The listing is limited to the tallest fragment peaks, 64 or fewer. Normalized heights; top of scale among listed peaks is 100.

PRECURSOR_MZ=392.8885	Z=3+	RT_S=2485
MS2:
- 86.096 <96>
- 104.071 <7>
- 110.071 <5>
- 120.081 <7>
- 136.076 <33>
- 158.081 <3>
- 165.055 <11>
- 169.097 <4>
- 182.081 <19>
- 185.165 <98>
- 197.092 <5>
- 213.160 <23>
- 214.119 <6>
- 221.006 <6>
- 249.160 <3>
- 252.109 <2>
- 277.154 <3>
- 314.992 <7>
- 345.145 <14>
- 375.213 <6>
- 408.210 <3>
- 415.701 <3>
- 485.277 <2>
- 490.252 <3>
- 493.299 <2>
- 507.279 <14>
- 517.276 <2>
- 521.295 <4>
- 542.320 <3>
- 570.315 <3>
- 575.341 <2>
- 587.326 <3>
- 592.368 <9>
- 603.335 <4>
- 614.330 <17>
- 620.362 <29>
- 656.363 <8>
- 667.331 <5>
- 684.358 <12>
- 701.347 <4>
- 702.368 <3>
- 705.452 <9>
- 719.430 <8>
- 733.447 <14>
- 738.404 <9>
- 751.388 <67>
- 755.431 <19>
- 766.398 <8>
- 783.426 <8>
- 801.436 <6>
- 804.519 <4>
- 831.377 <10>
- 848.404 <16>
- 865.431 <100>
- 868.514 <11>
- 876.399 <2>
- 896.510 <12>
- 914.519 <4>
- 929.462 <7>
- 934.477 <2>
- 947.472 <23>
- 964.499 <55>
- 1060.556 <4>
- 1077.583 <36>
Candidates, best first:
#1 VIVNHRIYY: 0.99
Elemental formula: C56H85N15O13
Error: -1.2 ppm
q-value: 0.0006
Protein's organism: Homo sapiens
Order not shown by the fragments: none
Matched peaks:
ion	m/z
y1	182.081
y2	345.145
y4	614.330
y5	751.388
y6	865.431
y7	964.499
y8	1077.583
b2	213.160
b6	719.430
y6-NH3	848.404
y7-NH3	947.472
y8-NH3	1060.556
a2	185.165
int(VN)	214.119
int(IY-CO)	249.160
int(NH)	252.109
int(IY)	277.154
int(NHR)	408.210
int(VNHR)	507.279
int(NHRI)	521.295
int(HRIY)	570.315
immonium L/I	86.096
immonium H	110.071
immonium Y	136.076

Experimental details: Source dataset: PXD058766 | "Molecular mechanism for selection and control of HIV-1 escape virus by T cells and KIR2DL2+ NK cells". Species listed for the study: Homo sapiens and Human immunodeficiency virus 1. Protease treatment was omitted before the peptides were measured. MS used: Q Exactive HF.